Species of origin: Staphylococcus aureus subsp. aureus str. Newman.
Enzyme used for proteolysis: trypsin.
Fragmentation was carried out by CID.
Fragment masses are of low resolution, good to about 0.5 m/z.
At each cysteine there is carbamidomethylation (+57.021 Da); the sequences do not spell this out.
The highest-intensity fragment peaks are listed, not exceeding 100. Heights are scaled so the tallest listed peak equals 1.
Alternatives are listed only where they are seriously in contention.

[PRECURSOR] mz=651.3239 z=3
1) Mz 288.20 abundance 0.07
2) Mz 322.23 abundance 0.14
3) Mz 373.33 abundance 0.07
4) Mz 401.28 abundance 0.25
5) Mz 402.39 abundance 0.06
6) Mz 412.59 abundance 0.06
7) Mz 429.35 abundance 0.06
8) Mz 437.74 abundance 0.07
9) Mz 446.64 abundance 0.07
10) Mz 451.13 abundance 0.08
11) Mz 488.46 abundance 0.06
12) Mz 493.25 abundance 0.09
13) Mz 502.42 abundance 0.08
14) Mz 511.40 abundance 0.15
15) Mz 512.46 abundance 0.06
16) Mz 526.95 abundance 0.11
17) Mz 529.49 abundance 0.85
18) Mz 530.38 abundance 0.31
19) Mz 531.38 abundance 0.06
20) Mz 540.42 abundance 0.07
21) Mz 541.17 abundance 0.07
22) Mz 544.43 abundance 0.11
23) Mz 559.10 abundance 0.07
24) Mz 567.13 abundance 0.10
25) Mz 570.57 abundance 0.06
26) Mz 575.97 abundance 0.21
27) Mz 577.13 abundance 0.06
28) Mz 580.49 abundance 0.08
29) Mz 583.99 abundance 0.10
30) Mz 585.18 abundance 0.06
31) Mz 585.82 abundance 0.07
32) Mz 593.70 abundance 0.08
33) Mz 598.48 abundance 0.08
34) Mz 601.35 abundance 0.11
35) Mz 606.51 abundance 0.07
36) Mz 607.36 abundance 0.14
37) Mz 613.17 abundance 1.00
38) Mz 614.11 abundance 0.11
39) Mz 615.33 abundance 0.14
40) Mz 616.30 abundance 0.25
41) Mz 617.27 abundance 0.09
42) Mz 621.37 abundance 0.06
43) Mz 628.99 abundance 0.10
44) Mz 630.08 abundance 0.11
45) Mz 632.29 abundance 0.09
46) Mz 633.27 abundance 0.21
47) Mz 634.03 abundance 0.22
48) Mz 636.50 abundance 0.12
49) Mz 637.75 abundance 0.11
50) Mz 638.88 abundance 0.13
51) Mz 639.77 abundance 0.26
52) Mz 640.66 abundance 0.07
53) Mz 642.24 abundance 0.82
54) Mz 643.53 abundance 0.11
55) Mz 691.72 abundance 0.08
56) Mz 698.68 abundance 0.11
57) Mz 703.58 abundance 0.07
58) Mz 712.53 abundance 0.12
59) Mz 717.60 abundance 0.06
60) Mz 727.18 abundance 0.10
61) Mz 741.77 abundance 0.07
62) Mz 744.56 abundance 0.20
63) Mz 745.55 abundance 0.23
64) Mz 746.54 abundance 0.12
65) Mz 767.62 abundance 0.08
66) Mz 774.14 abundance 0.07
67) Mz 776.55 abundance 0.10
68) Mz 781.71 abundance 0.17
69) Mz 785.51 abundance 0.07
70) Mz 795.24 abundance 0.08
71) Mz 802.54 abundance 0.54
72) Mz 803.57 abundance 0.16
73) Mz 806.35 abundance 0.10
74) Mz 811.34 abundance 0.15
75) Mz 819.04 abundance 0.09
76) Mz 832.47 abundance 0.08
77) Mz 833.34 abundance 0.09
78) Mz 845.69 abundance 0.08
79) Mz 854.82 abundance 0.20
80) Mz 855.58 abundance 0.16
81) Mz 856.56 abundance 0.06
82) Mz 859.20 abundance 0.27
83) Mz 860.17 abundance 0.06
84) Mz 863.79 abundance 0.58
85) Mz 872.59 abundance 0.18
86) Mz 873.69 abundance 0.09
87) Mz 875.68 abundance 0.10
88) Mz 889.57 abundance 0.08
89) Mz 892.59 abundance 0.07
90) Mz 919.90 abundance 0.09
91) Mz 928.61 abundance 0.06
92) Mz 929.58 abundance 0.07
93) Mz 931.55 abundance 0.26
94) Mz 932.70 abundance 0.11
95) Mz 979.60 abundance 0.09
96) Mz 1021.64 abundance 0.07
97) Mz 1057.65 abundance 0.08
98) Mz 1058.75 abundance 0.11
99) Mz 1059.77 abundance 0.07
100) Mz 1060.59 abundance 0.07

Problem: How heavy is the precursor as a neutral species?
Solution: Mass (neutral) 1950.950 Da, computed as (m/z − 1.00728) × 3.

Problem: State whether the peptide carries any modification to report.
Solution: No, there is none to report.

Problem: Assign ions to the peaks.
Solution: y2 288.20, y3 401.28, y4 529.49, y6 802.54, y7 931.55, y8 1060.59, y13 2+ 875.68, y14 3+ 613.17, b5 616.30, b7 892.59, b8 1021.64, b9 2+ 575.97, b11 2+ 712.53, b12 2+ 776.55, b14 2+ 889.57, y6-NH3 785.51, b8 2+ or y4-H2O 511.40, y3 isotope 402.39, y4 isotope 530.38, b5 isotope 617.27, y6 isotope 803.57, y7 isotope 932.70

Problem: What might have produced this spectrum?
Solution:
- DSERKEFEECIQIIR, probability 0.99

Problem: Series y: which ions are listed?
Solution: y2, y3, y4, y6, y7, y8, y13 and y14.

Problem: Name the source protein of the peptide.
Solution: Heptaprenyl diphosphate synthase component II (hepT, A0A0H3K8L1), residues 261 to 275.

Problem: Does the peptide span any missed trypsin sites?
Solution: 2 found, after R4 and K5.

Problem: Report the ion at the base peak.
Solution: Identity of m/z 613.17: y14 3+ - the last 14 residues (SERKEFEECIQIIR), charge 3+.